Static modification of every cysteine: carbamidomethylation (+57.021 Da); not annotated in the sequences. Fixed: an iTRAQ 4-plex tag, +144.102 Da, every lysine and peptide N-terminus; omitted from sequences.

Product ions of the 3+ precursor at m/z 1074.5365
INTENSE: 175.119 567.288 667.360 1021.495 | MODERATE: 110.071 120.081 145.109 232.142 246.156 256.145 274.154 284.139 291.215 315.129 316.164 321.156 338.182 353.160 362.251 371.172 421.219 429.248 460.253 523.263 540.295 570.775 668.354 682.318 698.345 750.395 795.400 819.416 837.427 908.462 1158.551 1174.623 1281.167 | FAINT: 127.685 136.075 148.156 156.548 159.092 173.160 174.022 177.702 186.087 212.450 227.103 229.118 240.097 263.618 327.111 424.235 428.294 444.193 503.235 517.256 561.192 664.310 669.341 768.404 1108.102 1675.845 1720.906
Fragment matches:
175.119: y1+
338.182: y2+
567.288: y5+
682.318: y6+
795.400: y7+
1021.495: y9+
1158.551: y10+
274.154: b1+
421.219: b2+
667.360: b4+
768.404: b5+
321.156: y2-NH3+
664.310: y6-H2O+
570.775: y10-H2O++
750.395: b5-H2O+
837.427: b6-H2O+
908.462: b7-H2O+
246.156: a1+
540.295: a3+
227.103: internal PE
229.118: internal ID
256.145: internal PW-CO
284.139: internal PW
353.160: internal PWS-H2O
371.172: internal PWS
110.071: Imm-H
120.081: Imm-F
136.075: Imm-Y
159.092: Imm-W
145.109: cleaved tag
Peptide call: EFFVTSAPWSVIDQQAIHPELN[Deamidated]GATYR
Conf.: 90%
Mods: deamidation on N22 | Formula: C145[13C]3H217N36[15N]O44 | Monoisotopic mass: 3220.5951 Da | Mass error: -2.3 ppm | Explained intensity: 70% | Bond coverage: 11 of 26 | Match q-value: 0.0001 | Protein match: C-terminal-binding protein 2 (Ctbp2, P56546) | Protein's organism: Mus musculus | Neutral mass: 3220.588 Da | Order taken from the database: F3-V4, S6-I17, P19-E20, G23-T25

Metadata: Organism: Mus musculus. Experimental condition: material: sperm; itraq mix: Cmtm4 knockout and wild type. The proteins had been digested by trypsin. Spectra from Q Exactive.